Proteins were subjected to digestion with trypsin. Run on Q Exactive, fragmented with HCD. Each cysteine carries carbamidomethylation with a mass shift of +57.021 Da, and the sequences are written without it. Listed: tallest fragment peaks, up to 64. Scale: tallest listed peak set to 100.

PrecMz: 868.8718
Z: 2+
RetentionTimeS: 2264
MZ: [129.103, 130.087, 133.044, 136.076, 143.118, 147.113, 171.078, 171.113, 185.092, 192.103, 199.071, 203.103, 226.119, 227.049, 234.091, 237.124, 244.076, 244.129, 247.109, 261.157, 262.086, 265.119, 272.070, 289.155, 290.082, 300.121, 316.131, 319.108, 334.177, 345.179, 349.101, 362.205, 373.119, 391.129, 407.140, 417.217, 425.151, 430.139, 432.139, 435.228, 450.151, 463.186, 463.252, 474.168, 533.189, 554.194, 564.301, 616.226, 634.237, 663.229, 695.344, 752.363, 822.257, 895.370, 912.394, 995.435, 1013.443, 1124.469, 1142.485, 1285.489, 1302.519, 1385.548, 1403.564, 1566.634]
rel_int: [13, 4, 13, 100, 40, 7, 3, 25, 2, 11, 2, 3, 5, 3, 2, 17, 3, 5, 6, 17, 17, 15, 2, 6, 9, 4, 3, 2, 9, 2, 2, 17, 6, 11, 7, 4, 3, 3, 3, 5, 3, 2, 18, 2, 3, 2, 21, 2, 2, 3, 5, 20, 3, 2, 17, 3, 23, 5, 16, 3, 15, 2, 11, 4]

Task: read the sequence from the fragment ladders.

For precursor m/z 868.8718 and charge 2+: neutral mass 1735.729 Da.

From the C-terminus, the y series, with water plus one proton (19.018) as its origin:
y1 147.113: +128.095 = K
y2 261.157: +114.044 = N
y3 362.205: +101.048 = T
y4 463.252: +101.047 = T
y5 564.301: +101.049 = T
y6 695.344: +131.043 = M
y7 752.363: +57.019 = G
y8 912.394: +160.031 = C(+57.02)
y9 1013.443: +101.049 = T
y10 1142.485: +129.042 = E
y11 1302.519: +160.034 = C(+57.02)
y12 1403.564: +101.045 = T
y13 1566.634: +163.070 = Y
Spacing between the final y ion and MH+: 170.10 = a mass that would fit A + V, or G + L/I

We read the b series from the N-terminus, starting from a proton (1.007):
b2 171.113: +170.106 = a mass that would fit A + V, or G + L/I
b3 334.177: +163.064 = Y
b4 435.228: +101.051 = T

That gives [170.106]YTCETCGMTTTNK; these steps do not settle the rest.

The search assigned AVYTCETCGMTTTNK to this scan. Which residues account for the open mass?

Gap 170.106 -> AV (170.106)
Calculated mass 1735.722 Da; observed 1735.729 Da.

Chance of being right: 0.99
Ions assigned:
y1: 147.113
y2: 261.157
y3: 362.205
y4: 463.252
y5: 564.301
y6: 695.344
y7: 752.363
y8: 912.394
y9: 1013.443
y10: 1142.485
y11: 1302.519
y12: 1403.564
y13: 1566.634
b2: 171.113
b3: 334.177
b4: 435.228
y1-H2O: 129.103
y1-NH3: 130.087
y2-NH3: 244.129
y3-NH3: 345.179
y8-NH3: 895.370
y9-H2O: 995.435
y10-H2O: 1124.469
y11-NH3: 1285.489
y12-H2O: 1385.548
b4-H2O: 417.217
a2: 143.118
internal-TT-H2O: 185.092
internal-TT: 203.103
internal-TC-CO: 234.091
internal-YT-CO: 237.124
internal-TC-H2O: 244.076
internal-YT-H2O: 247.109
internal-TC: 262.086
internal-YT: 265.119
internal-CE-H2O: 272.070
internal-CE: 290.082
internal-TCG: 319.108
internal-CGM: 349.101
internal-TCE-H2O: 373.119
internal-TCE: 391.129
internal-YTC-H2O: 407.140
internal-YTC: 425.151
internal-TCGM: 450.151
internal-YTCE: 554.194
imm(C(cam)): 133.044
imm(Y): 136.076